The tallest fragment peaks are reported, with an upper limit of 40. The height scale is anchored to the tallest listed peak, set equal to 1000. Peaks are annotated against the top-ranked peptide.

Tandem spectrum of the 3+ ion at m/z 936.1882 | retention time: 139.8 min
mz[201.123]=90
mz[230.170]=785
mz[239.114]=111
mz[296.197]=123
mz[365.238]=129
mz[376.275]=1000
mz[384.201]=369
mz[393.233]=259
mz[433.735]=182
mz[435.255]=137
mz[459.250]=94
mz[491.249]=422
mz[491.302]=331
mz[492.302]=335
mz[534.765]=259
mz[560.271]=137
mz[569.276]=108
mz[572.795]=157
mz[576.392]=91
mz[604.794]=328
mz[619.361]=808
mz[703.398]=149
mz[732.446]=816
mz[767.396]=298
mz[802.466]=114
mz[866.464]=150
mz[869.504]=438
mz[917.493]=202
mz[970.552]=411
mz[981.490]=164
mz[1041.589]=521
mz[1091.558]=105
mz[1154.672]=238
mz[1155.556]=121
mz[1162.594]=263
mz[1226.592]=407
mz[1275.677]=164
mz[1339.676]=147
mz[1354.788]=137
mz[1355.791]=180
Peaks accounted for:
376.275	y(1)
491.302	y(2)
619.361	y(3)
732.446	y(4)
869.504	y(5)
435.255	y(5)++
970.552	y(6)
1041.589	y(7)
1154.672	y(8)
1354.788	y(10)
393.233	b(1)
492.302	b(2)
767.396	b(4)
866.464	b(5)
981.490	b(6)
1155.556	b(8)
1226.592	b(9)
1339.676	b(10)
703.398	b(4)-CH4SO
802.466	b(5)-CH4SO
917.493	b(6)-CH4SO
1091.558	b(8)-CH4SO
1162.594	b(9)-CH4SO
1275.677	b(10)-CH4SO
365.238	a(1)
201.123	IS internal
239.114	TH internal
230.170	whole tag
1355.791	y(10) isotope
Ranked matches:
- (tmt)-YVQM(ox)VDSSAIISLIATHLQDK(tmt) - 99%
Modifications: a TMT 6/10/11-plex tag on the N-terminus, oxidation on M4 and a TMT 6/10/11-plex tag on K21; Molecular formula: C119[13C]8H210N28[15N]2O38S; Matched intensity: 80%; Backbone bonds with an ion: 17 of 20; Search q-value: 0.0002; Measured neutral mass: 2805.543 Da; Order taken from the database: Q3-M4, S12-L13

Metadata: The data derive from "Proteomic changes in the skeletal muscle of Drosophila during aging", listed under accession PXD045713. Sample: Drosophila melanogaster. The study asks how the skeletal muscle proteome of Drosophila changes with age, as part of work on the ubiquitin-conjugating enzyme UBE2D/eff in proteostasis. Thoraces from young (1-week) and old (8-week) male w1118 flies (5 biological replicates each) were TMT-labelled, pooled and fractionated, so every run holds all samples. Thoraces (50 per sample) homogenised in 8 M urea, LysC/trypsin digestion, TMT 10-plex labelling, pooled, basic pH reverse-phase fractionation, acidic pH C18 nanoLC-MS/MS on Orbitrap Fusion, data-dependent HCD. Conditions of this sample: run type: fraction series; strain: w1118; material: thorax (skeletal muscle), male; mixed conditions: age 1 week and 8 weeks; fraction: 15. Protease for the digest: trypsin. The fragmentation method was HCD, and the measurements were made on Orbitrap Fusion.